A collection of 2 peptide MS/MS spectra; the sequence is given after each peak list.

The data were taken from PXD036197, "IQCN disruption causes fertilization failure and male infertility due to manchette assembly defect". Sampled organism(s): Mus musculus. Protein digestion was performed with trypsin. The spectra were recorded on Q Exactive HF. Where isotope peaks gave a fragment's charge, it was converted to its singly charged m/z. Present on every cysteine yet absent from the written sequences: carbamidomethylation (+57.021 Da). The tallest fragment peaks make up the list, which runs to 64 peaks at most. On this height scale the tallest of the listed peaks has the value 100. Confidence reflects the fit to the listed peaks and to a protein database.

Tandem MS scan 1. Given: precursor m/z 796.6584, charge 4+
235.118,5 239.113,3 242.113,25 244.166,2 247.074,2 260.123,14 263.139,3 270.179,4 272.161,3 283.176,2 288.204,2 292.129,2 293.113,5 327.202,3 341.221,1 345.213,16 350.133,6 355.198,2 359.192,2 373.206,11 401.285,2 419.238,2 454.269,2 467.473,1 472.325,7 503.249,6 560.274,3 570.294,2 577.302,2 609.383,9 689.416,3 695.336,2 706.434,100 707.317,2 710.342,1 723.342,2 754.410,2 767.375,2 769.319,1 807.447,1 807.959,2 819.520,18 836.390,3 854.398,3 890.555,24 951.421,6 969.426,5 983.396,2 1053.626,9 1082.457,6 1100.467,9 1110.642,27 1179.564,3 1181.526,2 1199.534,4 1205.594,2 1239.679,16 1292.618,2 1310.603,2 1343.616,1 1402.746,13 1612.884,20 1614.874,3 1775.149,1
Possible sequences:
- TTGIVMDSGDGVTHTVPIYEGYALPHAILR, 90%
Error: -0.8 ppm; Share of listed intensity explained: 81%; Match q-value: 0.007
Fragment annotation: 288.204 is y2, 401.285 is y3, 472.325 is y4, 609.383 is y5, 706.434 is y6, 819.520 is y7, 890.555 is y8, 1053.626 is y9, 1110.642 is y10, 1239.679 is y11, 1402.746 is y12, 1612.884 is y14, 260.123 is b3, 373.206 is b4, 689.416 is y6-NH3, 345.213 is y6-NH3++, 242.113 is b3-H2O, 355.198 is b4-H2O, 454.269 is b5-H2O, 235.118 is PH internal, 239.113 is TH internal, 247.074 is MD internal, 270.179 is GIV internal, 272.161 is TGI internal, 292.129 is GYA internal, 293.113 is YE internal, 350.133 is YEG internal, 419.238 is ALPH internal, 503.249 is PIYE internal, 560.274 is PIYEG internal

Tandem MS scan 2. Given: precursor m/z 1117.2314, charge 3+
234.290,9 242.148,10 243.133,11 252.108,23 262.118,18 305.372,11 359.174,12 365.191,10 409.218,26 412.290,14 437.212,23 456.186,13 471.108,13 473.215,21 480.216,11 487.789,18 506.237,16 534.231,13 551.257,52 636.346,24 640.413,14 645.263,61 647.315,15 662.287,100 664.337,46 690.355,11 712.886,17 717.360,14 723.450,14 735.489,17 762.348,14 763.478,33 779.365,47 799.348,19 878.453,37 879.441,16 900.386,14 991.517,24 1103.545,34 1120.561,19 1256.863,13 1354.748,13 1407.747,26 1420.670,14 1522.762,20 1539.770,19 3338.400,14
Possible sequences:
- LGEHNIDVLEGGEQFIDAEKIIRHPDYNK, 90%
Error: -0.4 ppm; Share of listed intensity explained: 35%; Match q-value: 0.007
Fragment annotation: 437.212 is b4, 551.257 is b5, 664.337 is b6, 779.365 is b7, 991.517 is b9, 1120.561 is b10, 534.231 is b5-NH3, 647.315 is b6-NH3, 762.348 is b7-NH3, 1103.545 is b10-NH3, 409.218 is a4, 636.346 is a6, 365.191 is HNI internal, 480.216 is HNID internal